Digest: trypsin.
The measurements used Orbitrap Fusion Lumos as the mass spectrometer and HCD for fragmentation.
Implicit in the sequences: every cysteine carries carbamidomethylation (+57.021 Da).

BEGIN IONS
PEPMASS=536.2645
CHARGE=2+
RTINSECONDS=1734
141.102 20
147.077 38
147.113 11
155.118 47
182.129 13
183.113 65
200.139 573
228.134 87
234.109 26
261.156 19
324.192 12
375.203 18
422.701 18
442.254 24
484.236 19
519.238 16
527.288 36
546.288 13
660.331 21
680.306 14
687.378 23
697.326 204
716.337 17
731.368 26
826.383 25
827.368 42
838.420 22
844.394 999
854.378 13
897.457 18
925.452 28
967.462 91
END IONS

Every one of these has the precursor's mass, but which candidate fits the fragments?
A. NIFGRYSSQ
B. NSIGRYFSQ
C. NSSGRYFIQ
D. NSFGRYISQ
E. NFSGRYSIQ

A
Counting the matched b and y ions gives 9 for A, 4 for B, 2 for C, 4 for D and 2 for E.

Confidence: 0.95
Assigned peaks: 147.08 [y1]; 200.14 [a2]; 228.13 [b2]; 234.11 [y2]; 375.20 [b3]; 422.70 [y7^2]; 680.31 [y6-NH3]; 697.33 [y6]; 826.38 [y7-H2O]; 827.37 [y7-NH3]; 838.42 [b7]; 844.39 [y7]; 897.46 [a8]; 925.45 [b8]